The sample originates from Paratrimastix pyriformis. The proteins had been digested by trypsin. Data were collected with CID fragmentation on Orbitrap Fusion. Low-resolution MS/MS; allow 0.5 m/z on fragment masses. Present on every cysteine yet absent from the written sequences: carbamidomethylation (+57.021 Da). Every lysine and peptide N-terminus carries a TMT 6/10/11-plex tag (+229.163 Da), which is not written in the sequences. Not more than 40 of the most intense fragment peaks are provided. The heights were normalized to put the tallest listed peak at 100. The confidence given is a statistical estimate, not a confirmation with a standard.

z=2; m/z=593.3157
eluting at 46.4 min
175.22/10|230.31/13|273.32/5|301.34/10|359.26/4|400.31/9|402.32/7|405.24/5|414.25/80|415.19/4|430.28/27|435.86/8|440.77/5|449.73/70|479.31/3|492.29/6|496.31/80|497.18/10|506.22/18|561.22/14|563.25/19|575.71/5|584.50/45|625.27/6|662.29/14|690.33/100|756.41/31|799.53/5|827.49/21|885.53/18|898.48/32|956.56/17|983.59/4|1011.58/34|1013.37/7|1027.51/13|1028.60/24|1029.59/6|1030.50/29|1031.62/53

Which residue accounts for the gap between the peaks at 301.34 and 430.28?
Gap 128.94: glutamate (E), residue mass 129.04.

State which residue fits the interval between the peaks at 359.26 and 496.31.
The distance between the peaks is 137.05, which fits the residue mass of histidine (H), 137.06.

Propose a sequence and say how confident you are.
#1 AEMEHALR | very strong, 99%

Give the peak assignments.
y1 175.22 | a1 273.32 | b1 301.34 | y3 359.26 | a2 402.32 | b5 2+ 414.25 | b2 430.28 | b6 2+ 449.73 | y4-NH3 479.31 | y4 496.31 | y4 13C 497.18 | b7 2+ 506.22 | b3 561.22 | p-H2O 2+ 584.50 | y5 625.27 | b4 690.33 | y6 756.41 | a5 799.53 | b5 827.49 | y7 885.53 | b6 898.48 | a7 983.59 | b7 1011.58

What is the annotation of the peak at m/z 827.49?
You are looking at b5 at m/z 827.49, which corresponds to the first 5 residues (AEMEH), charge 1+.

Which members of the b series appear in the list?
b1, b2, b3, b4, b5, b6 and b7.